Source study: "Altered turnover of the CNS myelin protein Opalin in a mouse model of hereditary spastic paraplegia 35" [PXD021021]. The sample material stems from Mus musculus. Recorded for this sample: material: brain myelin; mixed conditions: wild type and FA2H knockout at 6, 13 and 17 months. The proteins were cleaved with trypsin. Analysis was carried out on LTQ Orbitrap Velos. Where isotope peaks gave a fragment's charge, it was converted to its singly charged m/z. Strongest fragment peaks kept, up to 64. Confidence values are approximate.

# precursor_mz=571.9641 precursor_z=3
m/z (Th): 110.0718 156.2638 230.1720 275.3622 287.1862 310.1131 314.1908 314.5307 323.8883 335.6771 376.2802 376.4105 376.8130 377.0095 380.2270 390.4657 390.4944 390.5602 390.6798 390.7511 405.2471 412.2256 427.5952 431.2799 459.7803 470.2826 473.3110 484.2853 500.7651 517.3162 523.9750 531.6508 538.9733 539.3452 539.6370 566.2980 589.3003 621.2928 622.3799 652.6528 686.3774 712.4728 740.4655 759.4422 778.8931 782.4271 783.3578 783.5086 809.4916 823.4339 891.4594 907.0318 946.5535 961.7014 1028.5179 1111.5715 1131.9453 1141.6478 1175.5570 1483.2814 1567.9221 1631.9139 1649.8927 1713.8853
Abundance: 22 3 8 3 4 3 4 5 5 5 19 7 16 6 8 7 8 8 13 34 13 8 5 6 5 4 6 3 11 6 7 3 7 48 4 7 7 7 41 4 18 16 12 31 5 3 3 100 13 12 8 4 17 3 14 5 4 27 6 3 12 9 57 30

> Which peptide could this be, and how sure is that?
[+229.1629]-SRPGLC[+47.9847]HM[+15.9949]YK[+229.1629] [probable]

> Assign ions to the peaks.
376.2802 y1 +K[+229.1629]
539.3452 y2 +Y
686.3774 y3 +M[+15.9949]
823.4339 y4 +H
412.2256 y4 2+
621.2928 y8 2+
473.3110 b2 +[+229.1629]-SR
314.1908 b4 2+ +PG
740.4655 b5 +L
891.4594 b6 +C[+47.9847]
1028.5179 b7 +H
1175.5570 b8 +M[+15.9949]
622.3799 y3-CH4SO
759.4422 y4-CH4SO
589.3003 y8-CH4SO 2+
712.4728 a5
566.2980 prec-NH3 3+
1713.8853 prec
110.0718 imm. H
230.1720 intact tag

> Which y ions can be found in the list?
y1, y2, y3, y4 and y8.

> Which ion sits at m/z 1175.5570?
m/z 1175.5570 is due to b8, that is, the first 8 residues (SRPGLCHM), charge 1+.

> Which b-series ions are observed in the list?
b2, b4, b5, b6, b7 and b8.